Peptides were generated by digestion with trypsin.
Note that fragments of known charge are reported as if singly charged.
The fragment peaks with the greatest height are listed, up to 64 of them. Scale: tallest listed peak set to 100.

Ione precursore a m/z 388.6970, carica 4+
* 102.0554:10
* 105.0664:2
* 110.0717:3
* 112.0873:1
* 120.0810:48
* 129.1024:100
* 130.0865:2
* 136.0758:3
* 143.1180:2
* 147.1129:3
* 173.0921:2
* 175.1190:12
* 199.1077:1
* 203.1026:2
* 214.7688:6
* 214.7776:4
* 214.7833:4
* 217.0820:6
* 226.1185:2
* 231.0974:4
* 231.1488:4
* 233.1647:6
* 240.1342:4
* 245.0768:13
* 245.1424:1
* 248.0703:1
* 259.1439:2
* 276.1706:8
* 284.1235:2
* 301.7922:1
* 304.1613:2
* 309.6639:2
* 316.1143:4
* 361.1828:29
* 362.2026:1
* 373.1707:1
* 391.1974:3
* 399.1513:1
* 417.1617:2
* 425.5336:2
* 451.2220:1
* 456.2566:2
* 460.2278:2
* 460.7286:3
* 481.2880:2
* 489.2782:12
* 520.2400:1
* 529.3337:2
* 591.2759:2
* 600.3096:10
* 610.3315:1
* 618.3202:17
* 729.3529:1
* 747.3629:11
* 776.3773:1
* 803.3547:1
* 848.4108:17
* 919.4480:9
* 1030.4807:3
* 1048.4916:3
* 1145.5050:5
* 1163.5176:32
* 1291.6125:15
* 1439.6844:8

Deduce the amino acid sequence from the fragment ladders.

Precursor m/z 388.6970 at 4+ works out to 1550.759 Da neutral mass.

y series | from C-terminus | start H2O + H+ (19.018):
y1 175.1190: +156.1012 = R
y2 304.1613: +129.0423 = E
y3 361.1828: +57.0215 = G
y4 489.2782: +128.0954 = K
y5 618.3202: +129.0420 = E
y6 747.3629: +129.0427 = E
y7 848.4108: +101.0479 = T
y8 919.4480: +71.0372 = A
y9 1048.4916: +129.0436 = E
y10 1163.5176: +115.0260 = D
y11 1291.6125: +128.0949 = K
Whole peptide (MH+) minus the last y ion: 260.15 = a gap that fits F + L/I (order open)

These steps get as far as [260.15]KDEATEEKGER, leaving the gaps open.

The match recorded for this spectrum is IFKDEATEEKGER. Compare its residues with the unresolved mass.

260.15 = IF (calculated 260.152)
Calculated mass 1550.758 Da; observed 1550.759 Da.

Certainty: almost certain
Identified fragments: imm(E) at 102.0554, imm(R-NH3) at 112.0873, imm(F) at 120.0810, internal AT at 173.0921, y1 at 175.1190, internal TE-CO at 203.1026, internal DE-CO at 217.0820, internal TE at 231.0974, a2 at 233.1647, internal DE at 245.0768, y4^2+ at 245.1424, internal FK at 276.1706, y2 at 304.1613, y5^2+ at 309.6639, internal DEA at 316.1143, y3 at 361.1828, internal KDE at 373.1707, internal FKD at 391.1974, internal DEAT at 417.1617, y8-H2O^2+ at 451.2220, y8^2+ at 460.2278, y4 at 489.2782, internal FKDE at 520.2400, y5-H2O at 600.3096, y5 at 618.3202, y6-H2O at 729.3529, y6 at 747.3629, y7 at 848.4108, y8 at 919.4480, y9-H2O at 1030.4807, y9 at 1048.4916, y10-H2O at 1145.5050, y10 at 1163.5176, y11 at 1291.6125